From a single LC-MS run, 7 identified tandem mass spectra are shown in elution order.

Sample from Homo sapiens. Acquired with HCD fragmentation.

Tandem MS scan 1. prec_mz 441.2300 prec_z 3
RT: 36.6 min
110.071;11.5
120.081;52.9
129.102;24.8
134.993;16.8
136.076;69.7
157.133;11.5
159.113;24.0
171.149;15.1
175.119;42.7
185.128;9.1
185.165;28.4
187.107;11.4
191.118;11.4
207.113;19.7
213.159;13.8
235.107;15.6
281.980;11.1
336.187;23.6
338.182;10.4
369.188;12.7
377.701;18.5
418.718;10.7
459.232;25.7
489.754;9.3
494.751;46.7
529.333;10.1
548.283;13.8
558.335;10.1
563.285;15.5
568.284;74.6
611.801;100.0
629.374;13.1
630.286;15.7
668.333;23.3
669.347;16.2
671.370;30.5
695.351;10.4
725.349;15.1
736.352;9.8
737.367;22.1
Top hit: VSFAYPNRPDR
Estimated probability: 90%
Alternatives: n/a
Bonds covered: 6 of 10
Protein match: Antigen peptide transporter 2 (TAP2, Q03519)
Location: 473-483
Fragment annotation: 175.119 [y1 +R], 377.701 [y6^2+], 459.232 [y7^2+ +Y], 494.751 [y8^2+ +A], 611.801 [y10^2+ +SF], 187.107 [b2 +VS], 369.188 [y3-H2O], 737.367 [y6-NH3], 159.113 [a2], 207.113 [int SF-CO], 235.107 [int SF], 120.081 [imm F], 136.076 [imm Y]

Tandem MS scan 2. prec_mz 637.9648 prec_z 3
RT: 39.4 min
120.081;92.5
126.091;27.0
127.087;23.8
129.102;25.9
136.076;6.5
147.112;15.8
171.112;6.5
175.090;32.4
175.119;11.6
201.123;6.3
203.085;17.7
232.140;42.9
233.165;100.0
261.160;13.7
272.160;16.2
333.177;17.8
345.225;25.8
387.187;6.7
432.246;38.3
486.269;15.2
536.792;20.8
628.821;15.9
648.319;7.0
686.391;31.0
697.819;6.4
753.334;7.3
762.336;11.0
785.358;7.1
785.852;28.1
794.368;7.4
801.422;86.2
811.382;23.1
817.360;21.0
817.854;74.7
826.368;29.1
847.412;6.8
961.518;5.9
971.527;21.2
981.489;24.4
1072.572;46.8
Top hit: FIQEM[+15.9949]EHGIYTDVGEK
Estimated probability: 99%
Alternatives: n/a
Bonds covered: 9 of 15
Protein match: Antigen peptide transporter 2 (TAP2, Q03519)
Location: 588-603
Fragment annotation: 147.112 [y1 +K], 333.177 [y3 +GE], 432.246 [y4 +V], 648.319 [y6 +TD], 811.382 [y7 +Y], 981.489 [y9 +GI], 697.819 [y12^2+ +M[+15.9949]EH], 762.336 [y13^2+ +E], 826.368 [y14^2+ +Q], 261.160 [b2 +FI], 129.102 [y1-H2O], 753.334 [y13-H2O^2+], 794.368 [y14-CH4SO^2+], 817.360 [y14-H2O^2+], 817.854 [y14-NH3^2+], 233.165 [a2], 171.112 [int GI], 120.081 [imm F], 136.076 [imm Y]

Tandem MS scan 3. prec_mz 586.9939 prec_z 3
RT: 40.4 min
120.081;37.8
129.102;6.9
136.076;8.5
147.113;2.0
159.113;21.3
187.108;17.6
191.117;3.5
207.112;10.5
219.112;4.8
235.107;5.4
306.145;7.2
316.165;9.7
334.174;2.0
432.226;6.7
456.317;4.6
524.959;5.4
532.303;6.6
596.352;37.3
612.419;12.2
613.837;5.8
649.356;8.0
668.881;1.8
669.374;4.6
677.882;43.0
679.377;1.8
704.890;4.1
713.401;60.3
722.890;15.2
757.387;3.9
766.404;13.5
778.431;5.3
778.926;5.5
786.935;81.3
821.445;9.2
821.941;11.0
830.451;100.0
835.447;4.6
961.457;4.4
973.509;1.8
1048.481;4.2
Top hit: VSFAYPNRPDRPVLK
Estimated probability: 99%
Alternatives: n/a
Bonds covered: 8 of 14
Protein match: Antigen peptide transporter 2 (TAP2, Q03519)
Location: 473-487
Fragment annotation: 147.113 [y1 +K], 456.317 [y4 +PVL], 612.419 [y5 +R], 596.352 [y10^2+], 677.882 [y11^2+ +Y], 713.401 [y12^2+ +A], 786.935 [y13^2+ +F], 524.959 [y13^3+], 830.451 [y14^2+ +S], 187.108 [b2 +VS], 334.174 [b3 +F], 129.102 [y1-H2O], 668.881 [y11-H2O^2+], 669.374 [y11-NH3^2+], 704.890 [y12-NH3^2+], 821.445 [y14-H2O^2+], 821.941 [y14-NH3^2+], 316.165 [b3-H2O], 159.113 [a2], 191.117 [int FA-CO], 207.112 [int SF-CO], 219.112 [int FA], 235.107 [int SF], 306.145 [int SFA], 120.081 [imm F], 136.076 [imm Y]

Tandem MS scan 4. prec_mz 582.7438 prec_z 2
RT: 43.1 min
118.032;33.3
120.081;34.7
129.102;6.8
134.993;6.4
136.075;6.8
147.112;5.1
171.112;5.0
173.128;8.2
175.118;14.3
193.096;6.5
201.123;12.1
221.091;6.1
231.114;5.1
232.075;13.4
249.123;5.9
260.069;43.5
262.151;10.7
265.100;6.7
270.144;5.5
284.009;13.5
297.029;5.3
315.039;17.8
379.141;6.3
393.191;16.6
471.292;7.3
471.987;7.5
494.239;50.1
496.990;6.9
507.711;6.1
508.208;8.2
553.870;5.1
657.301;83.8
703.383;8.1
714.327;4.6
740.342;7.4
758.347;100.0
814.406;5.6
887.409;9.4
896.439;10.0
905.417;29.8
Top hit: [+42.0106]-GC[+57.0215]FTYTMSR
Estimated probability: 99%
Alternatives: n/a
Bonds covered: 7 of 8
Protein match: Antigen peptide transporter 2 (TAP2, Q03519)
Location: 212-220
Fragment annotation: 175.118 [y1 +R], 262.151 [y2 +S], 393.191 [y3 +M], 494.239 [y4 +T], 657.301 [y5 +Y], 758.347 [y6 +T], 905.417 [y7 +F], 260.069 [b2 +[+42.0106]-GC[+57.0215]], 740.342 [y6-H2O], 887.409 [y7-H2O], 232.075 [a2], 379.141 [a3], 231.114 [int FT-H2O], 249.123 [int FT], 120.081 [imm F], 136.075 [imm Y]

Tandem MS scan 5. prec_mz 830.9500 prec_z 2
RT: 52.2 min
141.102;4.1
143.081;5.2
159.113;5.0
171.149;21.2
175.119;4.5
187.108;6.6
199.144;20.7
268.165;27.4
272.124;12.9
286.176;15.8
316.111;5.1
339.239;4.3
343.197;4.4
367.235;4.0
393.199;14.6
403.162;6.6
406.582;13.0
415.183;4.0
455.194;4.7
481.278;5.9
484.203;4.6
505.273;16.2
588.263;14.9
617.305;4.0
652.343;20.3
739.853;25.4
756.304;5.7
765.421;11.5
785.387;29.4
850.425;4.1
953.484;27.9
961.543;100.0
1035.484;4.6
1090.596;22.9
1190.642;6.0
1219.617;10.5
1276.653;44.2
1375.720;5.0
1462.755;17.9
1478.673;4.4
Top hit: VVSVGQ[+0.9840]EPVLFSGSVR
Estimated probability: 99%
Alternatives: n/a
Bonds covered: 9 of 15
Protein match: Antigen peptide transporter 2 (TAP2, Q03519)
Location: 546-561
Fragment annotation: 175.119 [y1 +R], 505.273 [y5], 652.343 [y6 +F], 765.421 [y7 +L], 961.543 [y9 +PV], 481.278 [y9^2+], 1090.596 [y10 +E], 1276.653 [y12 +GQ[+0.9840]], 1375.720 [y13 +V], 1462.755 [y14 +S], 199.144 [b2 +VV], 286.176 [b3 +S], 268.165 [b3-H2O], 367.235 [b4-H2O], 171.149 [a2], 159.113 [int VS-CO], 187.108 [int VS], 316.111 [int GQ[+0.9840]E], 343.197 [int VSVG], 415.183 [int VGQ[+0.9840]E]

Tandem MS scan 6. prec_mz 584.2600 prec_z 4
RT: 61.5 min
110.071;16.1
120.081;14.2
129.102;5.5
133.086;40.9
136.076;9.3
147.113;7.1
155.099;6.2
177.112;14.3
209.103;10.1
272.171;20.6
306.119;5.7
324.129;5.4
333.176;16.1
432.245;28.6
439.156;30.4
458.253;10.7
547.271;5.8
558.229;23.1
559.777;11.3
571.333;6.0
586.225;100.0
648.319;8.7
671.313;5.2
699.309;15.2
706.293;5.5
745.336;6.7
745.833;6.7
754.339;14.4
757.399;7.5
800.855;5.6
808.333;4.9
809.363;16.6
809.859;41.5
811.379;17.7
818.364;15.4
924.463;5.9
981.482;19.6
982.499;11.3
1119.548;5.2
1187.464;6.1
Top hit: HADDFIQEMEHGIYTDVGEK
Estimated probability: 90%
Alternatives: n/a
Bonds covered: 15 of 19
Protein match: Antigen peptide transporter 2 (TAP2, Q03519)
Location: 584-603
Fragment annotation: 147.113 [y1 +K], 333.176 [y3 +GE], 432.245 [y4 +V], 547.271 [y5 +D], 648.319 [y6 +T], 811.379 [y7 +Y], 924.463 [y8 +I], 981.482 [y9 +G], 559.777 [y10^2+ +H], 754.339 [y13^2+ +EME], 818.364 [y14^2+ +Q], 209.103 [b2 +HA], 324.129 [b3 +D], 439.156 [b4 +D], 586.225 [b5 +F], 699.309 [b6 +I], 129.102 [y1-H2O], 745.336 [y13-H2O^2+], 809.859 [y14-NH3^2+], 306.119 [b3-H2O], 809.363 [b7-H2O], 558.229 [a5], 671.313 [a6], 110.071 [imm H], 120.081 [imm F], 136.076 [imm Y], 745.833 [y13-H2O^2+ M+1]

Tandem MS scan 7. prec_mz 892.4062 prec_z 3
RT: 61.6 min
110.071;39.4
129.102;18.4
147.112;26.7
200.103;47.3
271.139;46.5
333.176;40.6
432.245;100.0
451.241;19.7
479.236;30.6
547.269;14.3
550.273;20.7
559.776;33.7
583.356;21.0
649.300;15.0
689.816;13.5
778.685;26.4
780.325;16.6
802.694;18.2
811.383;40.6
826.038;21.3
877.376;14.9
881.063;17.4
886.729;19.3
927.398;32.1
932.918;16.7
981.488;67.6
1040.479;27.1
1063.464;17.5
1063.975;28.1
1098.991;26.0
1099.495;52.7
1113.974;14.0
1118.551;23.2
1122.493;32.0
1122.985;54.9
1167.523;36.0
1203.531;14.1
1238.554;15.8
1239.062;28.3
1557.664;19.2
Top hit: AQAAHADDFIQEMEHGIYTDVGEK
Estimated probability: 99%
Alternatives: n/a
Bonds covered: 16 of 23
Protein match: Antigen peptide transporter 2 (TAP2, Q03519)
Location: 580-603
Fragment annotation: 147.112 [y1 +K], 333.176 [y3 +GE], 432.245 [y4 +V], 547.269 [y5 +D], 811.383 [y7 +YT], 981.488 [y9 +GI], 1118.551 [y10 +H], 559.776 [y10^2+], 689.816 [y12^2+ +ME], 1063.464 [y18^2+], 1098.991 [y19^2+ +A], 1167.523 [y20^2+ +H], 1238.554 [y22^2+ +AA], 826.038 [y22^3+], 200.103 [b2 +AQ], 271.139 [b3 +A], 479.236 [b5 +AH], 550.273 [b6 +A], 780.325 [b8 +DD], 927.398 [b9 +F], 1040.479 [b10 +I], 649.300 [b12^2+ +QE], 1557.664 [b14 +ME], 932.918 [b17^2+ +HGI], 1122.493 [b20^2+ +YTD], 129.102 [y1-H2O], 1113.974 [b20-NH3^2+], 451.241 [a5], 886.729 [prec-NH3^3+], 110.071 [imm H], 1099.495 [y19^2+ M+1], 1239.062 [y22^2+ M+1]